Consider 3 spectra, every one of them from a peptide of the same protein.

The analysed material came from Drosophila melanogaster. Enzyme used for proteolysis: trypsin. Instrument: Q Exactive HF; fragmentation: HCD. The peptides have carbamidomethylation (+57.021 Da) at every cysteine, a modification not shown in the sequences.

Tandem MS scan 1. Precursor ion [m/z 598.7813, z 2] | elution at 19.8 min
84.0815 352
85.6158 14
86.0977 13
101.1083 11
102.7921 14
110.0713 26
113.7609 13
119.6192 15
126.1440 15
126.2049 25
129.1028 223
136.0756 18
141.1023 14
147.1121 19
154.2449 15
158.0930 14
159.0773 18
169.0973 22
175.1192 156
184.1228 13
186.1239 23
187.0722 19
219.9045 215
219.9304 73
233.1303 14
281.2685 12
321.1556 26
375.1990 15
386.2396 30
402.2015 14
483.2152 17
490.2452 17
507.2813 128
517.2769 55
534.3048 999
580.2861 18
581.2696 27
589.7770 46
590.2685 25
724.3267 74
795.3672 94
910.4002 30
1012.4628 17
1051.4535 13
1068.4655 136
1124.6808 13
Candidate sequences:
1. KGTDAGYEAER	very high, 99%
Explained peaks: [(84.0815, "immonium K-NH3"), (101.1083, "a1"), (136.0756, "immonium Y"), (158.0930, "y1-NH3"), (169.0973, "b2-NH3"), (175.1192, "y1"), (186.1239, "b2"), (375.1990, "y3"), (402.2015, "b4"), (589.7770, "precursor-H2O^2"), (590.2685, "precursor-NH3^2"), (724.3267, "y6"), (795.3672, "y7"), (910.4002, "y8"), (1068.4655, "y10")]

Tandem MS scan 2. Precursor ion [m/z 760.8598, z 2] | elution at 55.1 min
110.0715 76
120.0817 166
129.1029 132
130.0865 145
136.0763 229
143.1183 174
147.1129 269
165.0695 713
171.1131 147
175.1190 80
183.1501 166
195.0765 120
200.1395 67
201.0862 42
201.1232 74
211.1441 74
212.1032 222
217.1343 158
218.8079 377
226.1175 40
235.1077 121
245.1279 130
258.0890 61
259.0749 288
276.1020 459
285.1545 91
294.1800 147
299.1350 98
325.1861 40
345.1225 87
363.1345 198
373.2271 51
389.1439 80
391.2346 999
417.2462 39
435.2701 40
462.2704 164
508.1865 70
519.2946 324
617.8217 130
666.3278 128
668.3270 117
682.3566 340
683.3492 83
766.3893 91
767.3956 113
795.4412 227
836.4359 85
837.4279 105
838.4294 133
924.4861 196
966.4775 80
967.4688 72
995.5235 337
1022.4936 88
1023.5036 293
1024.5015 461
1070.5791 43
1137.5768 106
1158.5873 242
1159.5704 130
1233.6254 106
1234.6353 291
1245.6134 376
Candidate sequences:
1. M(+15.99)QSYAELYGAPFK	very high, 99%
Explained peaks: [(120.0817, "immonium F"), (129.1029, "y1-H2O"), (130.0865, "y1-NH3"), (136.0763, "immonium Y"), (147.1129, "y1"), (201.0862, "int. AE"), (212.1032, "b2-CH4SO"), (217.1343, "int. PF-CO"), (226.1175, "int. GAP"), (235.1077, "int. YA"), (245.1279, "int. PF"), (258.0890, "b2-H2O"), (259.0749, "b2-NH3"), (276.1020, "b2"), (294.1800, "y2"), (299.1350, "b3-CH4SO"), (345.1225, "b3-H2O"), (363.1345, "b3"), (373.2271, "y3-H2O"), (391.2346, "y3"), (462.2704, "y4"), (508.1865, "b4-H2O"), (519.2946, "y5"), (682.3566, "y6"), (795.4412, "y7"), (924.4861, "y8"), (995.5235, "y9"), (1158.5873, "y10"), (1245.6134, "y11")]

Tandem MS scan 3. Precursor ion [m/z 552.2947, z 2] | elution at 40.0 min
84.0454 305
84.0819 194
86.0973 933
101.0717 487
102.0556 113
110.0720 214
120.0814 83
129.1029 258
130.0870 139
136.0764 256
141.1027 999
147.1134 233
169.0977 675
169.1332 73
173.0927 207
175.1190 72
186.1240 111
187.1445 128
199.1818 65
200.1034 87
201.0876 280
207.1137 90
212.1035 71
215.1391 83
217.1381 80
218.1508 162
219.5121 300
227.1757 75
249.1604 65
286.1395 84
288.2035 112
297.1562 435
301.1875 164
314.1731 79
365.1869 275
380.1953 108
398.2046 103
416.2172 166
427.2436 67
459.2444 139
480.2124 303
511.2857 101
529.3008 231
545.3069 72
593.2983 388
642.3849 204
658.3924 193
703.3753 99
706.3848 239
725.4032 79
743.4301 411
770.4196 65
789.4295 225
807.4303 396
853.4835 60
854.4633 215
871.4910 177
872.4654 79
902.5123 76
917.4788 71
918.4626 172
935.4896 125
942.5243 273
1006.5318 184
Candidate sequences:
1. PAQTLLDM(+15.99)AK	very high, 99%
Explained peaks: [(84.0454, "immonium Q-NH3"), (84.0819, "immonium K-NH3"), (86.0973, "immonium L/I"), (101.0717, "immonium Q"), (129.1029, "y1-H2O"), (130.0870, "y1-NH3"), (141.1027, "a2"), (147.1134, "y1"), (169.0977, "b2"), (187.1445, "int. TL-CO"), (199.1818, "int. LL-CO"), (200.1034, "int. AQ"), (215.1391, "int. TL"), (218.1508, "y2"), (227.1757, "int. LL"), (297.1562, "b3"), (301.1875, "y3-CH4SO"), (365.1869, "y3"), (380.1953, "b4-H2O"), (398.2046, "b4"), (416.2172, "y4-CH4SO"), (459.2444, "y8-H2O^2"), (480.2124, "y4"), (511.2857, "b5"), (529.3008, "y5-CH4SO"), (593.2983, "y5"), (642.3849, "y6-CH4SO"), (706.3848, "y6"), (743.4301, "y7-CH4SO"), (807.4303, "y7"), (871.4910, "y8-CH4SO"), (917.4788, "y8-H2O"), (918.4626, "y8-NH3"), (935.4896, "y8"), (942.5243, "y9-CH4SO"), (1006.5318, "y9")]

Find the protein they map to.
Trifunctional enzyme subunit alpha, mitochondrial (Mtpalpha, Q9V397).

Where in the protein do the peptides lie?
KGTDAGYEAER (326-336), MQSYAELYGAPFK (746-758), PAQTLLDMAK (759-768).

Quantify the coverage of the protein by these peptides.
Coverage 4% (34/783 residues).